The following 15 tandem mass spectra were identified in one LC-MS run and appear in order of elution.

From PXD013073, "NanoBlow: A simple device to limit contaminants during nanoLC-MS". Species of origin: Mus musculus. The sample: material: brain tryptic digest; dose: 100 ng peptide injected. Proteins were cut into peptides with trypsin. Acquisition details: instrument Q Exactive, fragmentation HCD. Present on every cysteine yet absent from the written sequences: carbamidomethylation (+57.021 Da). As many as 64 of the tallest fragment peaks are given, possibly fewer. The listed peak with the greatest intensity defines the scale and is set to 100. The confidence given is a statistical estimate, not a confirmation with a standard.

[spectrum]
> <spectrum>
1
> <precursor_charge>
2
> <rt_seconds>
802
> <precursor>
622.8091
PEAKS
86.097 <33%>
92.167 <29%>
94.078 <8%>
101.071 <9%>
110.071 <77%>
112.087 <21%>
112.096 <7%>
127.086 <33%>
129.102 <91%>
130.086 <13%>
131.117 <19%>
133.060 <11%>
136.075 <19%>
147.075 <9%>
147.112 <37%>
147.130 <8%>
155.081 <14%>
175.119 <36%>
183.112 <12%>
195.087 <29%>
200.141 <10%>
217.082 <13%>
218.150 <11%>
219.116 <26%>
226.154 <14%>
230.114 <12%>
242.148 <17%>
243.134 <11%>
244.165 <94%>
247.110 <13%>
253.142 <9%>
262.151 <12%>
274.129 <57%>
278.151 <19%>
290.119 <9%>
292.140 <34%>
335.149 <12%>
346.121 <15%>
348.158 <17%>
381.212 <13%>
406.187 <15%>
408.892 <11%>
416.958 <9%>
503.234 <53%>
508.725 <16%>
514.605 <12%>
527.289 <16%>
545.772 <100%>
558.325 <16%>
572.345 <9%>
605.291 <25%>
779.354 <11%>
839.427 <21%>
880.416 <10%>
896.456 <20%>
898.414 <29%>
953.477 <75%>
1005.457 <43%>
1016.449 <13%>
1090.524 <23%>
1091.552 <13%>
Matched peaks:
101.071 imm. Q
110.071 imm. H
112.087 imm. R-NH3
127.086 a2+
155.081 b2+
175.119 y1+
195.087 HG internal
274.129 b3-H2O+
292.140 b3+
406.187 b5+
503.234 b6+
527.289 y5+
545.772 y11++
839.427 y8+
896.456 y9+
898.414 b10-H2O+
953.477 y10+
1090.524 y11+
Potential peptides: {"GPHGGPSQPTGPR": 0.99}

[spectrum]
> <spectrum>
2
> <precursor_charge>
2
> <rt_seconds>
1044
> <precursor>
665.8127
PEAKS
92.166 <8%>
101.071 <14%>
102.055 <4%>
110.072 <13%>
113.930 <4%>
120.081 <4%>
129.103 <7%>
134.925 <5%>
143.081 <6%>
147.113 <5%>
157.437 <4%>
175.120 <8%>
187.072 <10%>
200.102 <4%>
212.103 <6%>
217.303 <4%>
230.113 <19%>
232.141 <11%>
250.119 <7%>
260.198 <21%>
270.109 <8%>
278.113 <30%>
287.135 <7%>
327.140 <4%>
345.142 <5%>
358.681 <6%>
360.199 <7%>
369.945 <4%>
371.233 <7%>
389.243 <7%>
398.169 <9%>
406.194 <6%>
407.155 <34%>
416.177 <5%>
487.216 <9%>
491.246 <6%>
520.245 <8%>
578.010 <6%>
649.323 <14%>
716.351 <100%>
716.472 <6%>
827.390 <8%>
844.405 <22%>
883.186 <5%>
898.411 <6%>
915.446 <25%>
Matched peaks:
101.071 imm. Q
175.120 y1+
187.072 b2+
200.102 QA internal
212.103 TQ-H2O internal
230.113 TQ internal
232.141 y2+
270.109 b3-H2O+
345.142 DTQ internal
358.681 y6++
360.199 y3+
398.169 b4-H2O+
416.177 b4+
487.216 b5+
491.246 y4+
716.351 y6+
827.390 y7-NH3+
844.405 y7+
898.411 y8-NH3+
915.446 y8+
Potential peptides: {"ADTQAQPQMQGR": 0.99}

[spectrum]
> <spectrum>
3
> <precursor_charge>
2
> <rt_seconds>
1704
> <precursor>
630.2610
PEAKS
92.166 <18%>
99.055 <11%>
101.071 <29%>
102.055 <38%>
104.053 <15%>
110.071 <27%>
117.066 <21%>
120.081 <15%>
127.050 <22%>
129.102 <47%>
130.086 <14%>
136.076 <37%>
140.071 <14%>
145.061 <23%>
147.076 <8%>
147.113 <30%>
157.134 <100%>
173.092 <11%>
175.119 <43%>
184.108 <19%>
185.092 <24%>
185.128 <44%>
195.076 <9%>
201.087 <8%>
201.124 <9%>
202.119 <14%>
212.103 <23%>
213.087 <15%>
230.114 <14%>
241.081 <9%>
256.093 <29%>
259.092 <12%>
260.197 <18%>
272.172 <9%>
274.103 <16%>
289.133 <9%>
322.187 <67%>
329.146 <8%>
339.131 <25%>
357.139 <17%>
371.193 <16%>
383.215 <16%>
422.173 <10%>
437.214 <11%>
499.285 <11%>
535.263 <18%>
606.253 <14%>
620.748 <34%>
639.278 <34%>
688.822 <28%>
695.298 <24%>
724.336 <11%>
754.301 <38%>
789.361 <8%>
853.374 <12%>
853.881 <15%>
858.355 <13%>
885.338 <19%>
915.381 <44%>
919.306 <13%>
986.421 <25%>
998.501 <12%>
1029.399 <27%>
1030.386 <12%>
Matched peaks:
102.055 imm. E
117.066 a2+
127.050 b2-H2O+
136.076 imm. Y
145.061 b2+
175.119 y1+
256.093 b3-H2O+
274.103 b3+
535.263 y4+
695.298 y5+
858.355 y6+
915.381 y7+
986.421 y8+
Potential peptides: {"GSEAGYCCLSR": 0.99}
Another precursor seems to contribute: QTGSMDSDDFR (2+), giving b2+ 230.114, y2+ 322.187, y3+ 437.214, y5+ 639.278, y6+ 754.301, y7+ 885.338, y9+ 1029.399

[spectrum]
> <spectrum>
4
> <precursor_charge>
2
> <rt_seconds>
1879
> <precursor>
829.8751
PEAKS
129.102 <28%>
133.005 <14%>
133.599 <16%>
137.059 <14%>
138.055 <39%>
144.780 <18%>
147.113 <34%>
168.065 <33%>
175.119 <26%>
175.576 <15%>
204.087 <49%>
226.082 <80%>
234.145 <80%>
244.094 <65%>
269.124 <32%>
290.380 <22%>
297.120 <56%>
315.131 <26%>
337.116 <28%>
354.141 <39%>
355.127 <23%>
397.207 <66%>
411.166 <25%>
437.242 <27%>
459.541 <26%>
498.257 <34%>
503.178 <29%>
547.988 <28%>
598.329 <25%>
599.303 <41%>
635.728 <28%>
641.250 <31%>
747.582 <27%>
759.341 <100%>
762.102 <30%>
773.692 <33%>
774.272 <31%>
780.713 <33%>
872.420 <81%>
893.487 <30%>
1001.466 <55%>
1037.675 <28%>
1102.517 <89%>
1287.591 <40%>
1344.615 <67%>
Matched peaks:
129.102 y1-H2O+
147.113 y1+
226.082 b2-H2O+
234.145 y2+
244.094 b2+
297.120 b3-H2O+
315.131 b3+
354.141 b4-H2O+
355.127 b4-NH3+
397.207 y3+
411.166 b5-H2O+
498.257 y4+
599.303 y5+
641.250 b7-NH3+
759.341 y6+
872.420 y7+
1001.466 y8+
1102.517 y9+
1287.591 y11+
1344.615 y12+
Potential peptides: {"ENAGGQTEICTTYSK": 0.99}

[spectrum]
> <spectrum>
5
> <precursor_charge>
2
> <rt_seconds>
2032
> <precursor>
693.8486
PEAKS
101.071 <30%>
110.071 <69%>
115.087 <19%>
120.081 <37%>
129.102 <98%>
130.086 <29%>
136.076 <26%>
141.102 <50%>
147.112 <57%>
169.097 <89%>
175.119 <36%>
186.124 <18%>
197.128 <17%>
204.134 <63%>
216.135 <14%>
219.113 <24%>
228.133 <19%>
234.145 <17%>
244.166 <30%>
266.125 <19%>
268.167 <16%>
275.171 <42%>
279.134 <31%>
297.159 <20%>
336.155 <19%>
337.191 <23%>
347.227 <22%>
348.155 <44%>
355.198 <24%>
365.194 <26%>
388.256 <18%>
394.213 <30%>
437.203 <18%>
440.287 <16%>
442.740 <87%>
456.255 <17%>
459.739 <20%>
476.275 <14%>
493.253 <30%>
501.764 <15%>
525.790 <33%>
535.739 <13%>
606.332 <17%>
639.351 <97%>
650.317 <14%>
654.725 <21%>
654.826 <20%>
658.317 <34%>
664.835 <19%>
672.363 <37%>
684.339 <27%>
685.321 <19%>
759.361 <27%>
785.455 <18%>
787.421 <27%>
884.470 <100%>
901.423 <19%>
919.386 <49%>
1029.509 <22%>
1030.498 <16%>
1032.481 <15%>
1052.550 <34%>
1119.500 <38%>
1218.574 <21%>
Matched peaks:
129.102 y1-H2O+
130.086 y1-NH3+
141.102 a2+
147.112 y1+
169.097 b2+
244.166 y2+
268.167 b3+
337.191 b4-H2O+
355.198 b4+
658.317 y13++
684.339 y7-H2O+
685.321 b7+
759.361 y8+
919.386 y9+
1032.481 y10+
1119.500 y11+
1218.574 y12+
Potential peptides: {"APVSICGGGENTPK": 0.90}

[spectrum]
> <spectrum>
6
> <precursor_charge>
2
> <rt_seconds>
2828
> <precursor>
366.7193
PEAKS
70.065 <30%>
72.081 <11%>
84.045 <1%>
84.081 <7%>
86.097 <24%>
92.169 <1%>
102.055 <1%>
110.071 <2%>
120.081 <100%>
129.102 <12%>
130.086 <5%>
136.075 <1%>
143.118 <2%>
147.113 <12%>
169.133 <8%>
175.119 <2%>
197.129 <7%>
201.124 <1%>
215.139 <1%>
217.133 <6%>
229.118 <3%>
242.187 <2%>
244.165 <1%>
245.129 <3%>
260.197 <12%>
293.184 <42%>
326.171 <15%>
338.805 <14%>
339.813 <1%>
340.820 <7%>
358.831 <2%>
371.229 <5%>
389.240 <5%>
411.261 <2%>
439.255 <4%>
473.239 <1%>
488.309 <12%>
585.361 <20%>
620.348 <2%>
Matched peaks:
84.045 imm. E-H2O
84.081 imm. K-NH3
86.097 imm. L/I
102.055 imm. E
129.102 y1-H2O+
130.086 y1-NH3+
147.113 y1+
242.187 y2-H2O+
260.197 y2+
371.229 y3-H2O+
389.240 y3+
473.239 b5+
Potential peptides: {"SAGKELK": 0.95}

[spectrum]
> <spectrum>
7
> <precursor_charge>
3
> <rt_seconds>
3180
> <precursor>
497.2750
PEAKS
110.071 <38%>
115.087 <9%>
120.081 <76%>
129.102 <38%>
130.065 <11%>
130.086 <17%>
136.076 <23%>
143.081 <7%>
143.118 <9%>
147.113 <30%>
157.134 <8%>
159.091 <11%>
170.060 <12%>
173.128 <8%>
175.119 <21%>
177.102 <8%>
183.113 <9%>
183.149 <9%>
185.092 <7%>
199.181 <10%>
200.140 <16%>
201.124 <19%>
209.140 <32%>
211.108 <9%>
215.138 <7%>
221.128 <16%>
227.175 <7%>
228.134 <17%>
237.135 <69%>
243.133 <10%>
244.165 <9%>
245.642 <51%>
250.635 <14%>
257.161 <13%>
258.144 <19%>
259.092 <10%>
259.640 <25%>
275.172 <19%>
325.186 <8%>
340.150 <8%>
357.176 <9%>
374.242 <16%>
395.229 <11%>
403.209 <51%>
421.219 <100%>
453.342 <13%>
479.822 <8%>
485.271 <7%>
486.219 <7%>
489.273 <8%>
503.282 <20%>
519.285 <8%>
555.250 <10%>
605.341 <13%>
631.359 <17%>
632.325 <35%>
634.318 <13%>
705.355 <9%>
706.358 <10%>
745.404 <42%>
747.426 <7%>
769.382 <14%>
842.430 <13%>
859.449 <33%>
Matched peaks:
110.071 imm. H
129.102 y1-H2O+
130.086 y1-NH3+
147.113 y1+
185.092 PS internal
200.140 LN-CO internal
209.140 a2+
215.138 LE-CO internal
228.134 LN internal
237.135 b2+
243.133 LE internal
250.635 b5-H2O++
257.161 y2-H2O+
258.144 y2-NH3+
259.092 EE internal
259.640 b5++
275.172 y2+
325.186 PLN internal
357.176 NLE internal
374.242 y3+
395.229 PSPL internal
403.209 b4-H2O+
421.219 b4+
485.271 y4-H2O+
486.219 NLEE internal
503.282 y4+
631.359 b6+
632.325 y5+
745.404 b7+
842.430 y7-NH3+
859.449 y7+
Potential peptides: {"HVPSPLNLEEVQK": 0.99}

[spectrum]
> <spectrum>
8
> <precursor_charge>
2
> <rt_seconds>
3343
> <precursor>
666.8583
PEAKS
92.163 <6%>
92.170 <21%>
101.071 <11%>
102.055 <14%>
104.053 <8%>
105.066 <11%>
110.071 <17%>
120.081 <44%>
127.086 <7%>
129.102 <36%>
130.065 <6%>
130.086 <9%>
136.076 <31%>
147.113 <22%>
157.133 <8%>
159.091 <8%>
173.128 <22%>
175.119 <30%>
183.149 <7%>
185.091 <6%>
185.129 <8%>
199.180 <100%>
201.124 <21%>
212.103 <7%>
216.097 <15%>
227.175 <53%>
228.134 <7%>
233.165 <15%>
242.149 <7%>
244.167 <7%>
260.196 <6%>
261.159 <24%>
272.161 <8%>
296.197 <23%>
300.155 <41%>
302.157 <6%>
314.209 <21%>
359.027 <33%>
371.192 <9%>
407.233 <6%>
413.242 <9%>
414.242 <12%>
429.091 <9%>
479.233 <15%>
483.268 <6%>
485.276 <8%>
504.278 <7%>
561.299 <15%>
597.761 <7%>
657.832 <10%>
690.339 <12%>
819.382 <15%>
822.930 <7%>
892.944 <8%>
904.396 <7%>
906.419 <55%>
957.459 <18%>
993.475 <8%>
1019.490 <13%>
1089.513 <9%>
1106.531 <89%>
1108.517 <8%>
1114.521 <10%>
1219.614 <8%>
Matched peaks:
102.055 imm. E
173.128 LS-CO internal
175.119 y1+
199.180 a2+
201.124 LS internal
227.175 b2+
296.197 b3-H2O+
314.209 b3+
504.278 y4+
561.299 y5+
690.339 y6+
819.382 y7+
906.419 y8+
1019.490 y9+
1089.513 y10-NH3+
1106.531 y10+
1219.614 y11+
Potential peptides: {"ILSLSEEGSLER": 0.99}

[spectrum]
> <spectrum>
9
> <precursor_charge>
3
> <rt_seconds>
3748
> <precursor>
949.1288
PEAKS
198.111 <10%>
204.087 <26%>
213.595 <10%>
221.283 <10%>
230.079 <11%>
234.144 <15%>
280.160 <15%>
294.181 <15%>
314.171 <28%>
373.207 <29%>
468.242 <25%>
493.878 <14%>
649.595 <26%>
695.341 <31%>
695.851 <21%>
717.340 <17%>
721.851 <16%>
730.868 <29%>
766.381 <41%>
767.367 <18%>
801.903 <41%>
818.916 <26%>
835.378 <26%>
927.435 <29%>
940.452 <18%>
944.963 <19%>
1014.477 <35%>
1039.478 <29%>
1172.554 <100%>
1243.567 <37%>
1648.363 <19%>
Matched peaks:
234.144 y2+
294.181 PPV internal
373.207 b7-H2O++
468.242 y4+
695.341 b13++
721.851 b14-H2O++
730.868 b14++
766.381 b15++
801.903 b16++
927.435 y9+
1014.477 y10+
1039.478 b9+
1172.554 y12+
1243.567 y13+
Potential peptides: {"TSLPQHVM[Oxidation]EPPVGAAAAGTSGSSLDSFSK": 0.90}

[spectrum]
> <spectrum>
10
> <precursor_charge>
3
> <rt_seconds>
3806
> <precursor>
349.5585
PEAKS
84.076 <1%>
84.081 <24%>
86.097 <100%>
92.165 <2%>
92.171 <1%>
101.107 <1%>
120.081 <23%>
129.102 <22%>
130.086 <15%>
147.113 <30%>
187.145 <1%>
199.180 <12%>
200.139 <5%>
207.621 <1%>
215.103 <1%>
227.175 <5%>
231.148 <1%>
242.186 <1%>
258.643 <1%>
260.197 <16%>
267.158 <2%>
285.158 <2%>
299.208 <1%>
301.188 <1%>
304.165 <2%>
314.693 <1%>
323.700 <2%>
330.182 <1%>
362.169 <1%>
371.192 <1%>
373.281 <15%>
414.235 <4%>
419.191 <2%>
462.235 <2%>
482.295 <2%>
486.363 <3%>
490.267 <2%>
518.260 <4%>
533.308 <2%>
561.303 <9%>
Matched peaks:
84.081 imm. K-NH3
86.097 imm. L/I
101.107 imm. K
120.081 imm. F
129.102 y1-H2O+
130.086 y1-NH3+
147.113 y1+
187.145 y3++
199.180 IL-CO internal
200.139 b2+
207.621 b4++
215.103 VD internal
227.175 IL internal
242.186 y2-H2O+
260.197 y2+
299.208 b3+
362.169 VDF internal
373.281 y3+
414.235 b4+
486.363 y4+
490.267 KVDF internal
533.308 a5+
561.303 b5+
Potential peptides: {"AKVDFILLK": 0.99}

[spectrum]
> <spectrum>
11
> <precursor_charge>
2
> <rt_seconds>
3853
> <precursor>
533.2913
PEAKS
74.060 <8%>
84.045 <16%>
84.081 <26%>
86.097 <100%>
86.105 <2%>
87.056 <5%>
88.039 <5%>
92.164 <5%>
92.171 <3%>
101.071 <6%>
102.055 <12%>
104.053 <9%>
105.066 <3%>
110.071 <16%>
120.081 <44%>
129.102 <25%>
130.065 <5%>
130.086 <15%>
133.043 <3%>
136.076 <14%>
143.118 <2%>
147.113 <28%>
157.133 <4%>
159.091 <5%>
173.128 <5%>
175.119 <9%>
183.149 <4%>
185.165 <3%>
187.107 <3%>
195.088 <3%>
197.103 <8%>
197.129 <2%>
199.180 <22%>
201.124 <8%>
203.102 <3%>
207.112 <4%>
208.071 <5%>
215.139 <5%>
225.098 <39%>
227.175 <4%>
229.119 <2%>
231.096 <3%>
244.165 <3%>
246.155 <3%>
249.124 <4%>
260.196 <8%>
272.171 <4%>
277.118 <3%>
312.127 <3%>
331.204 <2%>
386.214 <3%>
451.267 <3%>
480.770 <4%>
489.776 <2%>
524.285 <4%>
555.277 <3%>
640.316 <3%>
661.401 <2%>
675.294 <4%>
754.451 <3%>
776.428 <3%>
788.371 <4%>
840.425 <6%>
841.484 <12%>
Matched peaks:
84.081 imm. K-NH3
86.097 imm. L/I
110.071 imm. H
120.081 imm. F
129.102 y1-H2O+
130.086 y1-NH3+
147.113 y1+
173.128 SL-CO internal
197.103 a2+
199.180 LL-CO internal
201.124 SL internal
225.098 b2+
227.175 LL internal
260.196 y2+
312.127 b3+
480.770 y8-H2O++
489.776 y8++
524.285 prec-H2O++
675.294 b6-H2O+
754.451 y6+
788.371 b7-H2O+
841.484 y7+
Potential peptides: {"SHSFFSLLK": 0.98}

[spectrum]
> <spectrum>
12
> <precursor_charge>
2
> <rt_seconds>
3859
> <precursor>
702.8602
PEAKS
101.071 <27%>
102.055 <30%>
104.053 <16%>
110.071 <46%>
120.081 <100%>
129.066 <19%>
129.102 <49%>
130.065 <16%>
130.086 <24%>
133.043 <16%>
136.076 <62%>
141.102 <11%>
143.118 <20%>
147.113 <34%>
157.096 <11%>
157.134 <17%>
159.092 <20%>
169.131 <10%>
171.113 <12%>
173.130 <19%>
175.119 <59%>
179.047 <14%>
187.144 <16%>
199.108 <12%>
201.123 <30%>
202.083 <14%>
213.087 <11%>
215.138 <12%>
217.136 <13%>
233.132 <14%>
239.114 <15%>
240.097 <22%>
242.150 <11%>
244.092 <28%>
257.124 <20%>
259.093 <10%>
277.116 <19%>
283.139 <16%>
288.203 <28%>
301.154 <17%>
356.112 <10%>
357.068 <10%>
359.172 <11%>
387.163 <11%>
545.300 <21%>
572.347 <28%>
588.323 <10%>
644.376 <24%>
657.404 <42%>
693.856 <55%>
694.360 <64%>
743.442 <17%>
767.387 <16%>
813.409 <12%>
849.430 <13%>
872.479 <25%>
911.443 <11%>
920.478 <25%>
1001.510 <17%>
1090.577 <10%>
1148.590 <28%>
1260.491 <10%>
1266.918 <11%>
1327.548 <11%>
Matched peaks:
101.071 a1+
102.055 imm. E
120.081 imm. F
175.119 y1+
239.114 b2-H2O+
240.097 b2-NH3+
257.124 b2+
288.203 y2+
387.163 b3-NH3+
545.300 y4+
644.376 y5+
693.856 prec-H2O++
694.360 prec-H2O++ iso1
743.442 y6+
872.479 y7+
1001.510 y8+
1148.590 y9+
Potential peptides: {"QQFEEVVQELR": 0.99}

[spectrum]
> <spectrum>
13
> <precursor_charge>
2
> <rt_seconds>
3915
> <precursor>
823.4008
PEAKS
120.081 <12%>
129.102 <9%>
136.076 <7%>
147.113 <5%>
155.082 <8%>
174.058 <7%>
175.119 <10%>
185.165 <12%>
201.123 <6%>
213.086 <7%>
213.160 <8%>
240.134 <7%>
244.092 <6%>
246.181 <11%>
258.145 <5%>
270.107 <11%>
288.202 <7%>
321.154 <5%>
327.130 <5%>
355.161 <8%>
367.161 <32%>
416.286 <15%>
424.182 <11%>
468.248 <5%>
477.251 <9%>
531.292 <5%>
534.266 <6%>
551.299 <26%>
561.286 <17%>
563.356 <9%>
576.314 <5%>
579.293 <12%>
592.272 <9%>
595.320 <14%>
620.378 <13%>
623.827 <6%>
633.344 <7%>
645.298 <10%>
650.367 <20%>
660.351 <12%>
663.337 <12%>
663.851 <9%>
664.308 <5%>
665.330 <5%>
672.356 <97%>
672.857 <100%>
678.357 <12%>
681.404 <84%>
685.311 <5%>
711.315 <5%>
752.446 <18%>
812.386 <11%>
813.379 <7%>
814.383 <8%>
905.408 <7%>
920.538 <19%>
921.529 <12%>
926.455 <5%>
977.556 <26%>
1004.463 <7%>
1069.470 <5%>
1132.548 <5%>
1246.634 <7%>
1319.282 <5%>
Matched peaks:
174.058 b1+
175.119 y1+
240.134 PAA internal
270.107 GPD internal
288.202 y2+
327.130 GPDG internal
367.161 PGPD internal
424.182 PGPDG internal
595.320 y13++
623.827 y14++
663.851 y15-NH3++
672.356 y15++
672.857 y15++ iso1
681.404 y7+
752.446 y8+
920.538 y10+
977.556 y11+
1246.634 y14+
Potential peptides: {"[Acetyl]-MEPGPDGPAAPGPAAIR": 0.99}

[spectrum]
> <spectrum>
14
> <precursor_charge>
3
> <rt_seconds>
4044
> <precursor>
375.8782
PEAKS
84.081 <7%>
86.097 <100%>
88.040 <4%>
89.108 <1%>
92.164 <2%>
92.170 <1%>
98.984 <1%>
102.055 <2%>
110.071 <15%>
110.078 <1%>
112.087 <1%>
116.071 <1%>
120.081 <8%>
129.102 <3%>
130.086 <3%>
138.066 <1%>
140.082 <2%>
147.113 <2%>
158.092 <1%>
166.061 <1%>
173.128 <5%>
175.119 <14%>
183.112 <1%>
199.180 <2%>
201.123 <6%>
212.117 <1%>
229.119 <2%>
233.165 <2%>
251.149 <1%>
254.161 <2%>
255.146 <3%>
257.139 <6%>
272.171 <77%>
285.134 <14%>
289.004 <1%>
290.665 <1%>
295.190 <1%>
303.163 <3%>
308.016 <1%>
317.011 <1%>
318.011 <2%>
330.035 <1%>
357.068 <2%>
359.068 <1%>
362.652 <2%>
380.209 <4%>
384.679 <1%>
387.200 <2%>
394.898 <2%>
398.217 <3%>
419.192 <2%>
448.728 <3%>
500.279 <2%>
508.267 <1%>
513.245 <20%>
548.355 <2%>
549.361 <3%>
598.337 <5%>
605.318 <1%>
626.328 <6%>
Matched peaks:
86.097 imm. L/I
88.040 imm. D
110.071 imm. H
112.087 imm. R-NH3
120.081 imm. F
158.092 y1-NH3+
175.119 y1+
201.123 LD-CO internal
229.119 LD internal
254.161 y2-H2O+
255.146 y2-NH3+
257.139 a2+
272.171 y2+
285.134 b2+
380.209 b3-H2O+
387.200 y3+
398.217 b3+
500.279 y4+
513.245 b4+
598.337 a5+
626.328 b5+
Potential peptides: {"HFLDIIDPR": 0.90}

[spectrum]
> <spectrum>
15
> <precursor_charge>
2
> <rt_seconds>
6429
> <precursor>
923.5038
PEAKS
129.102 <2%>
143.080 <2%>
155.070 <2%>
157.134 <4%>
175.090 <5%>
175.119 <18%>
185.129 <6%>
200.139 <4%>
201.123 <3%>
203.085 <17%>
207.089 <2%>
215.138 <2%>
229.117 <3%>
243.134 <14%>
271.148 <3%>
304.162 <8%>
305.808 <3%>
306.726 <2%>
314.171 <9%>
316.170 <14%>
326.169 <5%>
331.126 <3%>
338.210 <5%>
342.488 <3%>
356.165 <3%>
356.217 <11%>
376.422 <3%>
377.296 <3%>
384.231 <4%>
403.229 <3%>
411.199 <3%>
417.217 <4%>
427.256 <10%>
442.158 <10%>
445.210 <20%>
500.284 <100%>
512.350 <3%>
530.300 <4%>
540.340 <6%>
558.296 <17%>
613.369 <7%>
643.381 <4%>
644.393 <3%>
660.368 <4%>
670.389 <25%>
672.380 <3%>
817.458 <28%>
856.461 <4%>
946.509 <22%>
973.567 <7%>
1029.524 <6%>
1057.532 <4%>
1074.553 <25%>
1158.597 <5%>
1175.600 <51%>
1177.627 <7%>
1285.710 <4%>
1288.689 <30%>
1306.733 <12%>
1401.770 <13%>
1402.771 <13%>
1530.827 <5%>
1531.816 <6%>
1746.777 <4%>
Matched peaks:
157.134 AL-CO internal
175.090 a2+
175.119 y1+
185.129 AL internal
201.123 VE-CO internal
203.085 b2+
215.138 LT internal
229.117 VE internal
243.134 LE internal
304.162 y2+
314.171 ALE internal
316.170 b3+
326.169 PVE internal
338.210 LEL-H2O internal
356.217 LEL internal
403.229 y3+
417.217 a4+
427.256 ALEL internal
445.210 b4+
500.284 y4+
530.300 a5+
558.296 b5+
613.369 y5+
670.389 y6+
817.458 y7+
946.509 y8+
1029.524 b9+
1057.532 y9-NH3+
1074.553 y9+
1158.597 b10-H2O+
1175.600 y10+
1288.689 y11+
1401.770 y12+
1402.771 y12+ iso1
1530.827 y13+
Potential peptides: {"MALELLTQEFGIPVER": 0.99}